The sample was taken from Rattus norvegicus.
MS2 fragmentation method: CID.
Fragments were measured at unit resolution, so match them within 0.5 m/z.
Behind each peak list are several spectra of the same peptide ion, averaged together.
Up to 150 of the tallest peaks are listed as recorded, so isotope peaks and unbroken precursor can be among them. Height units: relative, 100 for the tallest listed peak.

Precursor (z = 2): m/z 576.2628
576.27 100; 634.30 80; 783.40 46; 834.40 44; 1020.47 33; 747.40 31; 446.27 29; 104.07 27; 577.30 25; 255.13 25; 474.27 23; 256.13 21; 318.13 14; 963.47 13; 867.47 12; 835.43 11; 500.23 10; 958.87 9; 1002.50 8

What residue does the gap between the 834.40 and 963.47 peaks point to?
The observed gap, 129.07, agrees with the residue mass of glutamate (E), 129.04.

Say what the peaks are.
446.27 is y4 | 634.30 is y6 +GM | 747.40 is y7 +L | 834.40 is y8 +S | 963.47 is y9 +E | 1020.47 is y10 +G | 318.13 is b3 +MGE | 255.13 is y2-NH3 | 1002.50 is y10-H2O | 500.23 is b5-H2O | 835.43 is y8 isotope

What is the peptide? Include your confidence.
{"MGESLGMSSPR": "99%"}